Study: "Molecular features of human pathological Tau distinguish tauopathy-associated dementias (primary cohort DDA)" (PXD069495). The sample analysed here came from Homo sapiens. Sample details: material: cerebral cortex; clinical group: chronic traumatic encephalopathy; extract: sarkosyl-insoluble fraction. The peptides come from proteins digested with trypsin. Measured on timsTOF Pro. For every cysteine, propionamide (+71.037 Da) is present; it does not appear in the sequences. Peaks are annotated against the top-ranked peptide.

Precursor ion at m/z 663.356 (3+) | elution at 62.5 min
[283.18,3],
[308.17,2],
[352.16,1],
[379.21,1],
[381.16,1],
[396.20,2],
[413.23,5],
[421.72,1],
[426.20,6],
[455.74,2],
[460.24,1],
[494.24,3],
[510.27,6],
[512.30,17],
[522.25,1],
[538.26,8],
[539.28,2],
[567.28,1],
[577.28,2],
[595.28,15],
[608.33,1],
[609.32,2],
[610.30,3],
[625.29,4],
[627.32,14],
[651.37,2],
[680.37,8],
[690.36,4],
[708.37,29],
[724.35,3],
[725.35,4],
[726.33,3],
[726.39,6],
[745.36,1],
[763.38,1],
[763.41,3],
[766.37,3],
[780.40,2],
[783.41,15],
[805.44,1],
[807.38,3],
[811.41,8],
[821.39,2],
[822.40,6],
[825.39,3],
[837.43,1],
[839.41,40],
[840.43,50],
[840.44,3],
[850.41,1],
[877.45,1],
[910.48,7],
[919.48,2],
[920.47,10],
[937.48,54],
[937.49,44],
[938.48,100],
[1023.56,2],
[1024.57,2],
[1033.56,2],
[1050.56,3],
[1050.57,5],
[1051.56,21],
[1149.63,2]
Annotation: [(308.17, "int HGL"), (352.16, "int DVH"), (381.16, "int DAHG"), (396.20, "y_3-NH3"), (413.23, "y_3"), (426.20, "int PGGVD"), (460.24, "y_9-H2O++"), (510.27, "a_5"), (512.30, "y_4"), (538.26, "b_5"), (577.28, "b_6-H2O"), (595.28, "b_6"), (610.30, "y_5-NH3"), (627.32, "y_5"), (680.37, "a_7"), (690.36, "b_7-H2O"), (708.37, "b_7"), (726.39, "y_6"), (783.41, "y_7"), (811.41, "a_8"), (821.39, "b_8-H2O"), (839.41, "b_8"), (840.43, "y_8"), (910.48, "a_9"), (919.48, "y_9-H2O"), (920.47, "b_9-H2O"), (937.48, "y_9"), (938.48, "b_9"), (1023.56, "a_10"), (1024.57, "a_10 M+1"), (1033.56, "b_10-H2O"), (1050.57, "y_10"), (1051.56, "b_10"), (1149.63, "y_11")]
Peptide matches:
1) TIDAHGLMVLPGGVDVHTR: 0.99
Theoretical neutral mass: 1987.0309 Da
Intensity explained: 80%
Backbone bonds with an ion: 12 of 18
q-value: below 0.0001
Source protein: Dihydropyrimidinase-related protein 4 (DPYSL4, O14531)
Observed mass: 1987.046 Da
Order not shown by the fragments: T1-H5, H17-R19